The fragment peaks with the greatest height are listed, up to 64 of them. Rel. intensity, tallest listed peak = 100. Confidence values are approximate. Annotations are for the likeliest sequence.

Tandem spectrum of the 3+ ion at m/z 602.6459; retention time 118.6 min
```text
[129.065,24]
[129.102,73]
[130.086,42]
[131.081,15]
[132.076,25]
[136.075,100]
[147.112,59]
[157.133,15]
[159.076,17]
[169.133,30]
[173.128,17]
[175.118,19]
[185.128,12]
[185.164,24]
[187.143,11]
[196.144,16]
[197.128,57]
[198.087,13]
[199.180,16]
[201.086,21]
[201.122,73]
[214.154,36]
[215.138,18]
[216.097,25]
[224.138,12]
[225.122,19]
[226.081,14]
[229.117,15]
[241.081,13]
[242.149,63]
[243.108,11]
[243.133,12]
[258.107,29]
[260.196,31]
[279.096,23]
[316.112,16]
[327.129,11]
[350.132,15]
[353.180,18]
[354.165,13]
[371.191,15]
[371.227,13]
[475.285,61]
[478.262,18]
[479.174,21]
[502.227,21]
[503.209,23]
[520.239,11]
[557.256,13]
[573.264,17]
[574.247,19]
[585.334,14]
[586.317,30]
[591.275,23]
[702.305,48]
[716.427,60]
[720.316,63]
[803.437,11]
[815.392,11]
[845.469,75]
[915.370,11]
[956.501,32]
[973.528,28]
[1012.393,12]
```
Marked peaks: [(147.11, "y1"), (260.20, "y2"), (475.29, "y4"), (716.43, "y6"), (845.47, "y7"), (973.53, "y8"), (242.15, "b2"), (520.24, "b4"), (591.28, "b5"), (720.32, "b6"), (129.10, "y1-H2O"), (130.09, "y1-NH3"), (371.23, "y3-NH3"), (585.33, "y5-H2O"), (586.32, "y5-NH3"), (956.50, "y8-NH3"), (478.26, "y8-H2O^2+"), (224.14, "b2-H2O"), (225.12, "b2-NH3"), (502.23, "b4-H2O"), (503.21, "b4-NH3"), (573.26, "b5-H2O"), (574.25, "b5-NH3"), (702.31, "b6-H2O"), (815.39, "b7-H2O"), (214.15, "a2"), (198.09, "int(QS-H2O)"), (201.09, "int(AE)"), (215.14, "int(EI-CO)"), (216.10, "int(QS)"), (243.13, "int(EI)"), (258.11, "int(QE)"), (279.10, "int(YD)"), (316.11, "int(DAE)"), (350.13, "int(YDA)"), (353.18, "int(EIQ-H2O)"), (371.19, "int(EIQ)"), (479.17, "int(YDAE)"), (136.08, "Y immonium")]
Putative peptide: QIYDAEIQELQSQIK
Confidence: 99%
Elemental formula: C79H128N20O28 | Cleavages seen: 10 of 14 | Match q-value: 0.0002 | Protein match: Keratin, type II cytoskeletal 8-like (LOC115583920, A0A671XHD7) | Species: Sparus aurata | Observed mass: 1804.916 Da | Residues the ladder does not order: Q1-I2, Y3-D4, L10-Q11, S12-Q13

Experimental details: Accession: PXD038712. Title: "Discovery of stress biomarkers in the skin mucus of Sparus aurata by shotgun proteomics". The sample is from Sparus aurata. Sample details: material: skin mucus; treatment: hypoxia. Enzyme: trypsin. MS used: Q Exactive.